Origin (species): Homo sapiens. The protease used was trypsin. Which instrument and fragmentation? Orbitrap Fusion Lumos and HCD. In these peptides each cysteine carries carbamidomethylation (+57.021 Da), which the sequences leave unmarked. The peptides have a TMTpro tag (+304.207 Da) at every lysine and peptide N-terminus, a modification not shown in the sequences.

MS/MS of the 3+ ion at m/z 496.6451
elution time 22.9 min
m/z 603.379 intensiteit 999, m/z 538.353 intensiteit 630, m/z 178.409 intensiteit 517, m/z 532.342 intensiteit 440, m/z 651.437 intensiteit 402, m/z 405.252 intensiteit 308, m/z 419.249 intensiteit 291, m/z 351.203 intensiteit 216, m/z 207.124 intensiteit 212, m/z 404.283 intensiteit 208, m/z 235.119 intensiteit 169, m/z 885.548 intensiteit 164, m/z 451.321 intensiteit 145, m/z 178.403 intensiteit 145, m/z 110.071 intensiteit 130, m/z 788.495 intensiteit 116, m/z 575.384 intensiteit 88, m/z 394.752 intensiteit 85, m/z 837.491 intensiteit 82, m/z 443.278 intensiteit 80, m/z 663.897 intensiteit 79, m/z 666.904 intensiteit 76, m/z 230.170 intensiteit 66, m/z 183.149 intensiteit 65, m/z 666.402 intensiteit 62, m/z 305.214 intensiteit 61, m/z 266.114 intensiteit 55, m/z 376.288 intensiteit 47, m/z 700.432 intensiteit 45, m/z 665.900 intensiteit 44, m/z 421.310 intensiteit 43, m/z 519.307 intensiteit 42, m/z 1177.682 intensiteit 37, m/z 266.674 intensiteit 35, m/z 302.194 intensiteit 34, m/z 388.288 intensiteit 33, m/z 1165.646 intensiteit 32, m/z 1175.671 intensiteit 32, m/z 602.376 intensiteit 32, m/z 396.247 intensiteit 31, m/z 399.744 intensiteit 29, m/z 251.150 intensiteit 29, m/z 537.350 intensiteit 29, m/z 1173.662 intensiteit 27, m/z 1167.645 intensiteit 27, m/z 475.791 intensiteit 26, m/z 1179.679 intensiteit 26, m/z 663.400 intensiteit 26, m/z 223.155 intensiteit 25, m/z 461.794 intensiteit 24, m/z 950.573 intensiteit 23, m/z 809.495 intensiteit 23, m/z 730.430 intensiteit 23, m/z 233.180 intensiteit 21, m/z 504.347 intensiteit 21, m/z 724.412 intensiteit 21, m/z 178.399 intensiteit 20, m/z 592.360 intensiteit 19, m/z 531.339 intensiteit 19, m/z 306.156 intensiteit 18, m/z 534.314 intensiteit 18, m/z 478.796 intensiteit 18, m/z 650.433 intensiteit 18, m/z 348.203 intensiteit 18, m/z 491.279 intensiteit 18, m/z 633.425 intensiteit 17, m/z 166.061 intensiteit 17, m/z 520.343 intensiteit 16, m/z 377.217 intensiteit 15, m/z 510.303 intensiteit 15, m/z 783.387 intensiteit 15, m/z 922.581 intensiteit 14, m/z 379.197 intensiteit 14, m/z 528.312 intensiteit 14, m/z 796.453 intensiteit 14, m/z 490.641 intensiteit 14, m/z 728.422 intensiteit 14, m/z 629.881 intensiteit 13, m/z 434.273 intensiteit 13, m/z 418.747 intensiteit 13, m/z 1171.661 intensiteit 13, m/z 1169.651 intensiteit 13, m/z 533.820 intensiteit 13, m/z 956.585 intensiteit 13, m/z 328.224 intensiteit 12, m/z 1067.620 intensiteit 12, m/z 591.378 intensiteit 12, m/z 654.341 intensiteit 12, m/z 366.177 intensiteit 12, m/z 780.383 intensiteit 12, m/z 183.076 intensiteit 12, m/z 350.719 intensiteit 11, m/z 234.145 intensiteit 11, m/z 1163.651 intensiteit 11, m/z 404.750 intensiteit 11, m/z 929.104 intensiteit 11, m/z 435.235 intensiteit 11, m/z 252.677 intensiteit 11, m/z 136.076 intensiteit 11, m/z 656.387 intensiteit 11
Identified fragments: y1 at 451.321, y2 at 538.353, y3 at 651.437, y4 at 788.495, y4^2 at 394.752, y5 at 885.548, y5^2 at 443.278, y6 at 956.585, y6^2 at 478.796, b1 at 404.283, b2 at 532.342, b3 at 603.379, b4 at 700.432, b5 at 837.491, b5^2 at 419.249, b6 at 950.573, b6^2 at 475.791, b7^2 at 519.307, y2-H2O at 520.343, y3-H2O at 633.425, y5-H2O^2 at 434.273, y7-NH3 at 1067.620, y7-H2O^2 at 533.820, y7-NH3^2 at 534.314, b7-H2O^2 at 510.303, a1 at 376.288, a2 at 504.347, a3 at 575.384, a5 at 809.495, a6 at 922.581, precursor-H2O^3 at 490.641, internal PH-CO at 207.124, internal HL-CO at 223.155, internal PH at 235.119, internal HL at 251.150, internal APH at 306.156, internal PHL at 348.203, internal PHLS at 435.235, immonium H at 110.071, tag ion at 305.214
Suggested sequence: VQAPHLSK
Confidence: 99%
PTMs: only the fixed ones
Explained intensity: 65%
Cleavages seen: 7 of 7
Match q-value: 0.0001
From protein: Rho GTPase-activating protein 18 (ARHGAP18, Q8N392)
Residues: 581-588
Measured neutral mass: 1486.913 Da
Order not fixed by the main ion series: none